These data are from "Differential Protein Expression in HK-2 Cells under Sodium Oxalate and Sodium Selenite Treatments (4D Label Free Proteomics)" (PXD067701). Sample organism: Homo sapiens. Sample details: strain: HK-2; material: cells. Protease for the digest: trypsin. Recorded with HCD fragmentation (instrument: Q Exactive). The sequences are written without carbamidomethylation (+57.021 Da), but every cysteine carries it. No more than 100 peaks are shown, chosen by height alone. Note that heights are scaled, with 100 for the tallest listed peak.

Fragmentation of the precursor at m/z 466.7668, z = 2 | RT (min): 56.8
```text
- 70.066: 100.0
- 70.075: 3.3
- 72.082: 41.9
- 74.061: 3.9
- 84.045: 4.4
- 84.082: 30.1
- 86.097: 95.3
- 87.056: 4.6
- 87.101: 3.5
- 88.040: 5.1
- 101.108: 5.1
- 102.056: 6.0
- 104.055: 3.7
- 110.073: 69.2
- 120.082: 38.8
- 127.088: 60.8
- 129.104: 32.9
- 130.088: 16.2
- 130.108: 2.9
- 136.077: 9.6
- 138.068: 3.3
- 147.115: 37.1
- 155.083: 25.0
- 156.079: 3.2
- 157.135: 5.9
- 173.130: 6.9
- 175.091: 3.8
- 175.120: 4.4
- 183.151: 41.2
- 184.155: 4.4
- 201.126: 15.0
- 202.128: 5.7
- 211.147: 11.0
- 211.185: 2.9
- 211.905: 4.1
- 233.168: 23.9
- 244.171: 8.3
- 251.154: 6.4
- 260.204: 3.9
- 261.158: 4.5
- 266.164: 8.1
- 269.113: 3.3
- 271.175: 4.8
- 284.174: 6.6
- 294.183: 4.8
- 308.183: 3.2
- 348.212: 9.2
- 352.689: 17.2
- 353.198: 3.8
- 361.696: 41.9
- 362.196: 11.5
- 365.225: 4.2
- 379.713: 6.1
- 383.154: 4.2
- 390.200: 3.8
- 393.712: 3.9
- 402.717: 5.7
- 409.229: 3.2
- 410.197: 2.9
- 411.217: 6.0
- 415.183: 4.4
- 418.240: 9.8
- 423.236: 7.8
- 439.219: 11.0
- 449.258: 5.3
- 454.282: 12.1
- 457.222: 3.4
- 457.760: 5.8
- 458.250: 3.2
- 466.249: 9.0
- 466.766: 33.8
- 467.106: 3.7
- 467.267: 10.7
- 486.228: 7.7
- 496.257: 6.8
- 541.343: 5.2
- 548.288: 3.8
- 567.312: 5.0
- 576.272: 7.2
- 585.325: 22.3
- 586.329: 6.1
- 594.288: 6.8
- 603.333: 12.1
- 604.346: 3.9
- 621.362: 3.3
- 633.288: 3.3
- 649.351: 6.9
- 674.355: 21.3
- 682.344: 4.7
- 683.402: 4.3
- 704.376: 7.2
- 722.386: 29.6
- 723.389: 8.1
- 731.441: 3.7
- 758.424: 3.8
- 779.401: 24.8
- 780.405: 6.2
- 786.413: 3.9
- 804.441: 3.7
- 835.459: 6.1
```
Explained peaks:
70.07  P immonium
84.08  K-NH3 immonium
86.10  L/I immonium
87.10  L/I immonium isotope
101.11  K immonium
104.06  M immonium
110.07  H immonium
129.10  y1-H2O
130.09  y1-NH3
130.11  y1-H2O isotope
147.12  y1
183.15  a2
184.16  a2 isotope
211.15  b2
251.15  int LH
266.16  y2-H2O
284.17  y2
348.21  b3
361.70  y6++
362.20  y6++ isotope
393.71  b7++
418.24  y7++
439.22  int LHMG
454.28  y4
457.76  prec-H2O++
458.25  prec-NH3++
466.77  prec++
467.27  prec++ isotope
585.33  y5
586.33  y5 isotope
621.36  a6
649.35  b6
722.39  y6
723.39  y6 isotope
758.42  a7
786.41  b7
835.46  y7
Candidate sequences: {"PLHMGLHK": "99%"}
PTMs: none; Molecular formula: C42H69N13O9S; Calculated mass: 931.5062 Da; Error: +13.8 ppm; Explained intensity: 57%; Protein: Protein-glutamine gamma-glutamyltransferase 2 (TGM2, P21980); Cleavage: one end was not made by the enzyme; Stretches of unproven order: G5-L6